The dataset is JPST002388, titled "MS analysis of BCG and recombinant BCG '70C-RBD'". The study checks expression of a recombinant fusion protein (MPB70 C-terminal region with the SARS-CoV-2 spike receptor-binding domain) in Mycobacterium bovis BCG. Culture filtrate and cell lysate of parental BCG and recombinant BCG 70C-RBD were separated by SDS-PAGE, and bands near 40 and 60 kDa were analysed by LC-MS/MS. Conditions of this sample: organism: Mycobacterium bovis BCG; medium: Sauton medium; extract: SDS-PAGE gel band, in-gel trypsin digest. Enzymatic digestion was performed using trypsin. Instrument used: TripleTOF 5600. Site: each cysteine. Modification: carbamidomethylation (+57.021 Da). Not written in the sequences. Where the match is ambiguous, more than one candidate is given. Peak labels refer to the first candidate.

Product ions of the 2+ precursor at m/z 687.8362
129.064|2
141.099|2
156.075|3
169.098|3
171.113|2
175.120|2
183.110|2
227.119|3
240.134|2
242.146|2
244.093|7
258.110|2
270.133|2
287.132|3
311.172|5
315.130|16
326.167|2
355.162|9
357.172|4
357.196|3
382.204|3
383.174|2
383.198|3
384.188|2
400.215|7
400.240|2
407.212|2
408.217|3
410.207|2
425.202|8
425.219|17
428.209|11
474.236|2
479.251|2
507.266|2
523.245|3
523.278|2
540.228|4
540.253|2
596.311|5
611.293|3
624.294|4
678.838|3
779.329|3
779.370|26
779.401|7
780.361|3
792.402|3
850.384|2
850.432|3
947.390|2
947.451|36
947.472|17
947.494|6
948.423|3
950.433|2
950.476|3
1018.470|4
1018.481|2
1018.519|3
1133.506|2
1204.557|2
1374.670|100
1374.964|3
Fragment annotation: 1374.670 = precursor, 947.451 = y10, 779.370 = y8, 425.219 = y4, 315.130 = GADA internal, 428.209 = b5, 355.162 = ADAP internal, 244.093 = GAD internal, 400.215 = a5, 596.311 = b7, 311.172 = APAA internal, 357.172 = b4, 156.075 = y1, 523.245 = PAPAAD internal, 780.361 = y8 13C, 611.293 = y6, 678.838 = precursor-H2O²⁺, 227.119 = y2, 950.476 = b11, 410.207 = b5-H2O, 474.236 = y10²⁺, 407.212 = y4-H2O, 850.384 = y9, 171.113 = b2, 540.253 = y5, 240.134 = APA internal, 1018.481 = y11, 1133.506 = y12, 1204.557 = y13, 507.266 = b6-H2O, 242.146 = b3, 258.110 = ADA internal
Candidates:
#1 IGADAPAPAADPTAH (99%)
Molecular formula: C59H91N17O21
Theoretical neutral mass: 1373.6575 Da
Mass error: +0.2 ppm
Intensity explained: 72%
Termini: one end was not made by the enzyme
Residues whose order the peaks leave open: I1-G2, P8-A9, P12-T13